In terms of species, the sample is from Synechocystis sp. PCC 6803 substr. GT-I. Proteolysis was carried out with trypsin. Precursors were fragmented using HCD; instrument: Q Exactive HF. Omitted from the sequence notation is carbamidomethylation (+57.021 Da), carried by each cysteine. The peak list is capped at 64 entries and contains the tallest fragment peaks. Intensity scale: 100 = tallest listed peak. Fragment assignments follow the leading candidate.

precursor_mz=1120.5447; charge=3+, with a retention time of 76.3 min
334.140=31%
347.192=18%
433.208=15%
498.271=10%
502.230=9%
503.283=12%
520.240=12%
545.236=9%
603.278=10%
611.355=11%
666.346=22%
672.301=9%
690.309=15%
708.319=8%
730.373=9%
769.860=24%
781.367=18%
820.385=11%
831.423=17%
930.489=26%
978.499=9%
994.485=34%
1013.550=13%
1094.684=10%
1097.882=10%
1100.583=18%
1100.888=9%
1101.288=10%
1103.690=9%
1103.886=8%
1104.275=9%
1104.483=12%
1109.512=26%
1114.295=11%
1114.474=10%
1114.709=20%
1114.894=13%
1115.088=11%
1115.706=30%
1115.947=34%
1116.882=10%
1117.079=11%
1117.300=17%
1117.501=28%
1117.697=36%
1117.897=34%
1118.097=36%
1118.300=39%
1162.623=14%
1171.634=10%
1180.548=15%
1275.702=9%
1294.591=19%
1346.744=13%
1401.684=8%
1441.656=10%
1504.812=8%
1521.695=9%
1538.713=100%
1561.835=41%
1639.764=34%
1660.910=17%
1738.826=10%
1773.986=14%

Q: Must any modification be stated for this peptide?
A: No, none to report.

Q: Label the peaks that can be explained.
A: y15 (1538.713); y10 (994.485); y16 (1639.764); b3 (334.140); y11 (1109.512); y15++ (769.860); y6 (666.346); y13 (1294.591); y3 (347.192); y7 (781.367); b7-H2O (690.309); y12 (1180.548); b4 (433.208); y5 (503.283); b5 (520.240); int PFGPVL (611.355); y16++ (820.385); int PFGPV (498.271); y14 (1441.656); y17 (1738.826); b6-H2O (603.278); int PFNAD (545.236); y15-NH3 (1521.695); b5-H2O (502.230); b7 (708.319)

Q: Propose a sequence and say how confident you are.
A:
#1 ADFVSTSPFGPVLTAMVTPFNADGGVDYGVAEK [confident]

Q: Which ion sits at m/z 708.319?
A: m/z 708.319 = b7; the first 7 residues (ADFVSTS), charge 1+.

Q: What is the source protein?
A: 4-hydroxy-tetrahydrodipicolinate synthase (dapA, Q55513), residues 2 to 34.

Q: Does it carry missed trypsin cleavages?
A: No site was missed.